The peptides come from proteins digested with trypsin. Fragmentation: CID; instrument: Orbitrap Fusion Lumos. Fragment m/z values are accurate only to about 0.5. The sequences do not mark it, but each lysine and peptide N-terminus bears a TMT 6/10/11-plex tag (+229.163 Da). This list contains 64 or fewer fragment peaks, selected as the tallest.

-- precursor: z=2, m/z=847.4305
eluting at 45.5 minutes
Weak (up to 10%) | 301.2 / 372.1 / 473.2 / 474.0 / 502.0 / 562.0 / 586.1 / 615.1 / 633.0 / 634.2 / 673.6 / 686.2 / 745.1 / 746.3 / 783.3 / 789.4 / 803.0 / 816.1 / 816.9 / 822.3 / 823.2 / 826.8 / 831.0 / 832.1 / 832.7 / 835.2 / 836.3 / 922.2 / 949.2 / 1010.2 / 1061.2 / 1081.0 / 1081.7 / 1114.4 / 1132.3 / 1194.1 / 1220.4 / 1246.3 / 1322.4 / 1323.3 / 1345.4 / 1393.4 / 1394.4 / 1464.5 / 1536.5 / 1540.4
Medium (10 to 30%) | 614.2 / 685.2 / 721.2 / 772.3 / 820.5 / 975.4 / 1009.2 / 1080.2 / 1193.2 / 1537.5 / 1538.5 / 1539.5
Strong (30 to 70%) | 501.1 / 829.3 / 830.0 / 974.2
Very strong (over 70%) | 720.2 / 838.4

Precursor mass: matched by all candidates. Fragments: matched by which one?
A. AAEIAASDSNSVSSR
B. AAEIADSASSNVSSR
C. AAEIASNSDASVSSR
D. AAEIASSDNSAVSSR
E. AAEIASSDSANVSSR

Select E (AAEIASSDSANVSSR).

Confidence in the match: very high
Interpreted peaks:
372.1 b(2)
473.2 a(3)
501.1 b(3)
502.0 b(3) 13C
562.0 y(5)
586.1 a(4)
614.2 b(4)
633.0 y(6)
685.2 b(5)
686.2 b(5) 13C
720.2 y(7)
721.2 y(7) 13C
772.3 b(6)
835.2 y(8)
836.3 y(8) 13C
838.4 parent-18^2
922.2 y(9)
974.2 b(8)
975.4 b(8) 13C
1009.2 y(10)
1010.2 y(10) 13C
1061.2 b(9)
1080.2 y(11)
1081.0 y(11) 13C
1114.4 b(10)-18
1132.3 b(10)
1193.2 y(12)
1194.1 y(12) 13C
1246.3 b(11)
1322.4 y(13)
1323.3 y(13) 13C
1345.4 b(12)
1393.4 y(14)
1394.4 y(14) 13C